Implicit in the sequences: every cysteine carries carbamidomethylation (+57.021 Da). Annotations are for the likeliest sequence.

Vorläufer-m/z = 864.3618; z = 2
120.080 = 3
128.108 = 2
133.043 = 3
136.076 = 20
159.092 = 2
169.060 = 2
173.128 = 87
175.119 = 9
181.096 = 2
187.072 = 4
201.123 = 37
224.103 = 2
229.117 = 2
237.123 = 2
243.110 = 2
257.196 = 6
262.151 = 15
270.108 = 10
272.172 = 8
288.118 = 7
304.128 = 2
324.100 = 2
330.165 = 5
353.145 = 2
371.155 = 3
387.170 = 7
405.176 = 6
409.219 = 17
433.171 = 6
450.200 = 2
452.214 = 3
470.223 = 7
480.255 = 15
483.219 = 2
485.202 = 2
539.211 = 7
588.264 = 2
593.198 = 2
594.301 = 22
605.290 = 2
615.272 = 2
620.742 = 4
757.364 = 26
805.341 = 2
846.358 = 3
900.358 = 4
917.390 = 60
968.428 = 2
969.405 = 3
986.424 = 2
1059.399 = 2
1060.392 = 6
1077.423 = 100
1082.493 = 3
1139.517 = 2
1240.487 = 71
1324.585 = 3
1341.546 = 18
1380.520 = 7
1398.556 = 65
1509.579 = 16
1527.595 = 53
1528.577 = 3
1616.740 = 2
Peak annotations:
mz,ion
120.08,imm. F
133.04,imm. C(cam)
136.08,imm. Y
169.06,int(EG-H2O)
173.13,a2
175.12,y1
187.07,int(EG)
201.12,b2
229.12,int(VE)
262.15,y2
270.11,int(EGT-H2O)
288.12,int(EGT)
324.10,int(YC)
330.17,b3
409.22,y3
450.20,y7-H2O(2+)
470.22,b5-H2O
480.26,y4
539.21,y8(2+)
594.30,y5
620.74,y9(2+)
757.36,y6
900.36,y7-NH3
917.39,y7
1060.39,y8-NH3
1077.42,y8
1240.49,y9
1341.55,y10
1398.56,y11
1509.58,y12-H2O
1527.60,y12
ID: TVEGTYCCYNAFSR
How sure: almost certain
PTMs: only the fixed ones | Chemical formula: C73H106N20O25S2 | Theoretical neutral mass: 1726.7079 Da | Backbone bonds with an ion: 12 of 13 | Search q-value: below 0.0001

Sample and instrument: Source organism: Sordaria macrospora. Recorded for this sample: strain: R19027 (wild type); genotype: wild type; genome: PRJNA391581; material: mycelium; time: 7 days; medium: BMM liquid medium; method: trypsin digestion, pH 8. Protease used: trypsin.